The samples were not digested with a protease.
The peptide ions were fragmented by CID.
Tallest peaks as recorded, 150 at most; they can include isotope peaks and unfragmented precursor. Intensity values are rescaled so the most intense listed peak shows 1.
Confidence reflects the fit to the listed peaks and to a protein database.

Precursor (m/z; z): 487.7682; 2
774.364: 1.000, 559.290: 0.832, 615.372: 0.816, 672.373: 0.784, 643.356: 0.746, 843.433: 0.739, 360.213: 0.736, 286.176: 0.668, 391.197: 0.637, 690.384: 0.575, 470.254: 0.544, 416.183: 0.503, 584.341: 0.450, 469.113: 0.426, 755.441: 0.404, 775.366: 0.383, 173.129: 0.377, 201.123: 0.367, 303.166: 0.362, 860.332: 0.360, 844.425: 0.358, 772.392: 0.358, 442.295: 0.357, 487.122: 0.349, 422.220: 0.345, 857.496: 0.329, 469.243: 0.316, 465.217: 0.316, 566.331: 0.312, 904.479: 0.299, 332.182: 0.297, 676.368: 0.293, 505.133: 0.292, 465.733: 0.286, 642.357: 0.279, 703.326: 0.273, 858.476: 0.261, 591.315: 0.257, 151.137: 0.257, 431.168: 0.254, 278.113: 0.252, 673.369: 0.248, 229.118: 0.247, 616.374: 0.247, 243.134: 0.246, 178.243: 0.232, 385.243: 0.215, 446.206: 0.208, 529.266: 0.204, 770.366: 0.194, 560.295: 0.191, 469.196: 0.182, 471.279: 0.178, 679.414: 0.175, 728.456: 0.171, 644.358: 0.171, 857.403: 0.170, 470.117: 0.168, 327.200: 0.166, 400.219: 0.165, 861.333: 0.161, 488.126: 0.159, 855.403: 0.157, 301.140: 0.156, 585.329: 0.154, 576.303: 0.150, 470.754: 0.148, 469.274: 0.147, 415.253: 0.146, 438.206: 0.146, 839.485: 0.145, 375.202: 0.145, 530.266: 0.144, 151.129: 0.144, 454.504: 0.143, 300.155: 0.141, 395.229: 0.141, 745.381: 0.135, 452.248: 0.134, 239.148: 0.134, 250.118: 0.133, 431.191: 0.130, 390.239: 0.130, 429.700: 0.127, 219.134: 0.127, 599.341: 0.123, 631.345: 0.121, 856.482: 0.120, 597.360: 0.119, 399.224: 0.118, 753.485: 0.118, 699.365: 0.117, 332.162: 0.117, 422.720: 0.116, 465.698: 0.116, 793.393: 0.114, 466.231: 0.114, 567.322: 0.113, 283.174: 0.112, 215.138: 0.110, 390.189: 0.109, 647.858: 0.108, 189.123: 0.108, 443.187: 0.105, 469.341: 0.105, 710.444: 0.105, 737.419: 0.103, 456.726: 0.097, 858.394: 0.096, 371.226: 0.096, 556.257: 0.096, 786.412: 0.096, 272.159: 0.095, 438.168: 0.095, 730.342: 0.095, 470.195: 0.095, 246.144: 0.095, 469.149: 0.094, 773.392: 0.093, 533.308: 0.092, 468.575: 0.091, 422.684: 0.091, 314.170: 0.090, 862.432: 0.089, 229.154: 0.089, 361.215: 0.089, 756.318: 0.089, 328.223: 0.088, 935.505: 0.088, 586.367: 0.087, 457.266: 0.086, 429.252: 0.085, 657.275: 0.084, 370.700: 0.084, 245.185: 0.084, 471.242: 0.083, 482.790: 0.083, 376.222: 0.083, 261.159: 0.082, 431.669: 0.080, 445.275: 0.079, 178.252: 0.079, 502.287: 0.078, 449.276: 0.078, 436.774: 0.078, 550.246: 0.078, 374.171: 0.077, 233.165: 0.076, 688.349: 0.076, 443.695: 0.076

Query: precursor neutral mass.
The neutral mass is 973.522 Da, from (m/z − 1.00728) × 2.

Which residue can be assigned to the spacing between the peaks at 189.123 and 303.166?
The observed gap, 114.043, agrees with the residue mass of asparagine (N), 114.043.

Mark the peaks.
189.123,y2
250.118,a2
278.113,b2
303.166,y3
374.171,b3-NH3
391.197,b3
399.224,y4-NH3
470.254,y5-NH3
559.290,b5
560.295,b5 isotope
567.322,y6-NH3
584.341,y6
672.373,b6
786.412,b7
843.433,b8

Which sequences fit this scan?
NYLPAINGI
Estimated probability: 99%

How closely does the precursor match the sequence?
The theoretical value, m/z 487.7689, yields a relative error of -1.5 ppm.

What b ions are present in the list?
b2, b3, b5, b6, b7 and b8.

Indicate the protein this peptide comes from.
Small COPII coat GTPase SAR1A (SAR1A, Q9NR31), residues 88 to 96 (shared; other genes: 1).

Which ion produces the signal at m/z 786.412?
m/z 786.412 is b7: the first 7 residues (NYLPAIN), charge 1+.